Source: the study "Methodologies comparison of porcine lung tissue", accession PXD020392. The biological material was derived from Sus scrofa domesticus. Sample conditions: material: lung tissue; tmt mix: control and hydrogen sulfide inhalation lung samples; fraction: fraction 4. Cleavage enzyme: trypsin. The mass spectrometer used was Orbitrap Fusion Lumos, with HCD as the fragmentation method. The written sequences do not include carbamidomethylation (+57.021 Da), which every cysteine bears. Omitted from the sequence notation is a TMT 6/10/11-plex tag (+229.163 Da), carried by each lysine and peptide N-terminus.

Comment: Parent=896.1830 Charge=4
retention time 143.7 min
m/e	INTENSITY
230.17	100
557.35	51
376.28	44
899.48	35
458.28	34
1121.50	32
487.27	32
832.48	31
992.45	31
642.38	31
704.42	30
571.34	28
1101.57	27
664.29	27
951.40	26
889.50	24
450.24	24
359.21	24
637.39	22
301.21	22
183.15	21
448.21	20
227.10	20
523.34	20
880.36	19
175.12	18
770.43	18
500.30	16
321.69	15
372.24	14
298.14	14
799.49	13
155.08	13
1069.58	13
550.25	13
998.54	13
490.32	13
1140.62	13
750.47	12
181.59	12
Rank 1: EVVFQGPDPASPEAGGAEEPGPIGLATDTDESGR, 90%
Mods: only the fixed ones; Molecular formula: C150[13C]4H238N39[15N]O58; Stretches of unproven order: P7-D8, P9-I23, G24-L25, T27-D28, T29-D30, E31-G33
Ions assigned:
m/z 175.12: y1
m/z 448.21: y4
m/z 664.29: y6
m/z 880.36: y8
m/z 951.40: y9
m/z 1121.50: y11
m/z 359.21: b1
m/z 458.28: b2
m/z 557.35: b3
m/z 704.42: b4
m/z 832.48: b5
m/z 889.50: b6
m/z 1101.57: b8
m/z 298.14: internal PEA
m/z 230.17: cleaved tag